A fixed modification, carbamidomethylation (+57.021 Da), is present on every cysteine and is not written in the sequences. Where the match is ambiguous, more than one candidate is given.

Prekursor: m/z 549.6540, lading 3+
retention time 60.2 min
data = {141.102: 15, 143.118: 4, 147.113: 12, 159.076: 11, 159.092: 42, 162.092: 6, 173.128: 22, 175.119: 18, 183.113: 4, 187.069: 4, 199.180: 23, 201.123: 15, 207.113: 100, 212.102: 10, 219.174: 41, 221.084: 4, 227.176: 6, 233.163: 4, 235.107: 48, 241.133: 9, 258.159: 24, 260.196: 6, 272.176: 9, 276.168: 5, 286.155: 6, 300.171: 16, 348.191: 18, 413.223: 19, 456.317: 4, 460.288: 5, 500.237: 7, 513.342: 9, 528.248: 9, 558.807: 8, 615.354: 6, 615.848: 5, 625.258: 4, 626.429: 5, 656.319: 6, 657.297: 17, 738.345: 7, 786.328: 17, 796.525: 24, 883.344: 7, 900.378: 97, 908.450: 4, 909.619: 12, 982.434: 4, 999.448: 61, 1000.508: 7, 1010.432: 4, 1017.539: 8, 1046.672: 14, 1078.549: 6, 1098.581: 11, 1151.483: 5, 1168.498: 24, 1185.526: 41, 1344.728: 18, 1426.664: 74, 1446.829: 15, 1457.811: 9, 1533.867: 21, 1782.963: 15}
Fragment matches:
  147.113 y1 +K
  260.196 y2 +I
  456.317 y4 +PV
  513.342 y5 +G
  626.429 y6 +L
  796.525 y8 +GI
  909.619 y9 +L
  1046.672 y10 +H
  1446.829 y14
  1533.867 y15 +S
  201.123 b2 +LS
  738.345 b7
  908.450 b9 +LG
  183.113 b2-H2O
  558.807 b11-H2O++
  173.128 a2
Suggested sequence: LSAEEAHLGILGPVIK, probability 0.99
PTMs: none
Molecular formula: C75H127N19O22
Monoisotopic mass: 1645.9403 Da
Precursor mass error: -0.1 ppm
Intensity explained: 17%
Bonds covered: 11 of 15
Species: Homo sapiens
Neutral mass: 1645.940 Da
Probably mixed in: SFLIWVNEEDHTR, charge 3, m/z 549.27; its peaks: y1 175.119, b2 235.107, y2 276.168, b3 348.191, y3 413.223, y5 657.297, y7 900.378, y8 999.448, y9 1185.526

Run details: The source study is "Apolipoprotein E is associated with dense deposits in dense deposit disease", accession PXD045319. Species sampled: Homo sapiens. FFPE kidney sections; glomeruli laser-microdissected, heat-extracted in Tris/zwittergent, reduced (TCEP), alkylated, trypsin/LysC digested; nanoLC C18 80-min gradient, DDA on Orbitrap Exploris 480 or Q Exactive HF. Experimental condition: material: laser-microdissected glomeruli (FFPE kidney biopsy); clinical group: dense deposit disease. Protease for the digest: trypsin.